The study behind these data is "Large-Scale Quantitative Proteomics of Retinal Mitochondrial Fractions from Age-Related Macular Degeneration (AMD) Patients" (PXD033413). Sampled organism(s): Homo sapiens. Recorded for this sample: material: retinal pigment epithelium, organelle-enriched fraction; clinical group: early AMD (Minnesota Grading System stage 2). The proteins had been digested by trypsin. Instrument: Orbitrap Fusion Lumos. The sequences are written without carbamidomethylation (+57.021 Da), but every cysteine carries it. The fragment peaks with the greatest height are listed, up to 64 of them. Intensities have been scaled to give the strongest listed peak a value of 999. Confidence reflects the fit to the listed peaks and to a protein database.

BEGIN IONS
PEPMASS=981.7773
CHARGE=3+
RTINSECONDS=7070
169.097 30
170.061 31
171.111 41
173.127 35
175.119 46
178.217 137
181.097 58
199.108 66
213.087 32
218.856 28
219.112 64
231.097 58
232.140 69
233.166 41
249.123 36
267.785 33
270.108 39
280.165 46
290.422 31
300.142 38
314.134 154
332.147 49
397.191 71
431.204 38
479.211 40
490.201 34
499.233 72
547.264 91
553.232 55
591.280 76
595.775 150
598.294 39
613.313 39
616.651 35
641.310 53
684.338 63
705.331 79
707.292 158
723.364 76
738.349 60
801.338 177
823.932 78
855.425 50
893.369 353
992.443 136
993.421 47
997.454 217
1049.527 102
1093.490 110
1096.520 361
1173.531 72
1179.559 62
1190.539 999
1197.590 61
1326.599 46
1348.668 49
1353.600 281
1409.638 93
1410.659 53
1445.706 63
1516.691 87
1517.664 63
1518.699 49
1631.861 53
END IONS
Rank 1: FLQDHCPVVTETYYPTVWCWEGR (99%)
Formula: C135H187N33O38S2 | Theoretical neutral mass: 2942.3156 Da | Precursor mass error: -1.9 ppm | Share of listed intensity explained: 71% | Protein: Phospholipase ABHD3 (ABHD3, Q8WU67)
Assignments:
175.119 y1
232.140 y2
181.097 y3++
547.264 y4
707.292 y5
893.369 y6
992.443 y7
1093.490 y8
1190.539 y9
595.775 y9++
1353.600 y10
1516.691 y11
641.310 b5
801.338 b6
997.454 b8
499.233 b8++
1096.520 b9
1197.590 b10
1326.599 b11
1173.531 y9-NH3
1179.559 b10-H2O
1409.638 b12-H2O
1410.659 b12-NH3
705.331 b12-H2O++
233.166 a2
613.313 a5
199.108 internal PT
213.087 internal TE-H2O
231.097 internal TE
314.134 internal TET-H2O
332.147 internal TET